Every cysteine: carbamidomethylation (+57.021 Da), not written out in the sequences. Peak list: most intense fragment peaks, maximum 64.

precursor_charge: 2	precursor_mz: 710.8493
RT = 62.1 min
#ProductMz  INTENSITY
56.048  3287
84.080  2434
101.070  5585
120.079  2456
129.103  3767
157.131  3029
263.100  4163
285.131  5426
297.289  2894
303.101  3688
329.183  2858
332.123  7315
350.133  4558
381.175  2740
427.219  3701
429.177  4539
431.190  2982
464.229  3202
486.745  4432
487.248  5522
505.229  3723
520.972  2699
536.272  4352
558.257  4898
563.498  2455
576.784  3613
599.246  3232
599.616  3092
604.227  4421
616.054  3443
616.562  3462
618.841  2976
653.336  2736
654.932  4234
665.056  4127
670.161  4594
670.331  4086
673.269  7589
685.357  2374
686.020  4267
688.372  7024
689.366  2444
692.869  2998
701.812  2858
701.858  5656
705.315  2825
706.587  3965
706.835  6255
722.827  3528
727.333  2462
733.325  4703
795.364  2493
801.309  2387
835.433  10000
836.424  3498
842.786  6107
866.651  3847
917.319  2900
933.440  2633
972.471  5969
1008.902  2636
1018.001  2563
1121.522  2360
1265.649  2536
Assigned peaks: 120.079: imm. F | 263.100: b2+ | 332.123: b3-H2O+ | 350.133: b3+ | 427.219: internal PSEL | 431.190: b4-H2O+ | 486.745: y8++ | 487.248: y4-NH3+ | 536.272: y9++ | 653.336: y11++ | 688.372: y6+ | 733.325: b6+ | 835.433: y7+ | 972.471: y8+
Peptide call: DFSVHFPSELSR
ID confidence: almost certain
PTMs: none
Chemical formula: C64H93N17O20
Precursor mass error: +4.1 ppm
Explained intensity: 28%
Bond coverage: 6 of 11
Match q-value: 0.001
Neutral mass: 1419.684 Da
Order not shown by the fragments: P7-R12

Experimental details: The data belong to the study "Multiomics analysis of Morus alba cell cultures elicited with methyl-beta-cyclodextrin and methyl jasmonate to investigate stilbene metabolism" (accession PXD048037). The sample was obtained from Morus alba. Lyophilized cells washed, phenol protein extraction, methanol/ammonium acetate precipitation, trypsin digestion, C18 cleanup; Agilent 1290 UHPLC with AdvanceBio Peptide mapping column, 3-40% ACN gradient, 6550 iFunnel Q-TOF, Auto MS/MS top 20, label-free. Protease: trypsin. Fragment spectra were generated by CID and measured on 6550 iFunnel Q-TOF LC/MS.